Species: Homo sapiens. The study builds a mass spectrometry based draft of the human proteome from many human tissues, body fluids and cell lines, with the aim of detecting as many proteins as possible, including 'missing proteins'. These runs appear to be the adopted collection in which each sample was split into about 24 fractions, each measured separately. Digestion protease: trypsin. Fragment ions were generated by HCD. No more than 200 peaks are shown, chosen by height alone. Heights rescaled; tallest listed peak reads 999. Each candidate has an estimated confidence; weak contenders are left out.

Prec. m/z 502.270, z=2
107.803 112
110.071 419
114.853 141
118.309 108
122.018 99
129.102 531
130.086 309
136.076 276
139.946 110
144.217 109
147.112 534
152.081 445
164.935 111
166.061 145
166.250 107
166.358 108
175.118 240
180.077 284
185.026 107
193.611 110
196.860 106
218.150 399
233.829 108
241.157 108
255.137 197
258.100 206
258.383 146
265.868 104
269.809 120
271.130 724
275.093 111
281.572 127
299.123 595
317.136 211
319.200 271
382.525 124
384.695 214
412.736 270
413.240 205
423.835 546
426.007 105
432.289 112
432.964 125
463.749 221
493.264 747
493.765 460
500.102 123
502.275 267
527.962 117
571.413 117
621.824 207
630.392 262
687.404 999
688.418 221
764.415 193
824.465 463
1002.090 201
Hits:
#1 (ac)-HHGPTITAK (99%)
Modified residues: acetylation on the N-terminus | Elemental formula: C44H70N14O13 | Backbone bonds with an ion: 5 of 8 | Protein: Protein AMBP (AMBP, P02760) | Residues: 141-149 | Organism: Homo sapiens | Observed mass: 1002.525 Da | Order not shown by the fragments: G3-I6
Identified fragments:
mz,ion
110.071,Imm-H
129.102,y1-H2O
130.086,y1-NH3
147.112,y1
152.081,a1
180.077,b1
218.150,y2
299.123,b2-H2O
317.136,b2
319.200,y3
384.695,b7-H2O^2
412.736,y8^2
413.240,int. PTIT
493.264,prec-H2O^2
493.765,prec-H2O^2 M+1
687.404,y7
824.465,y8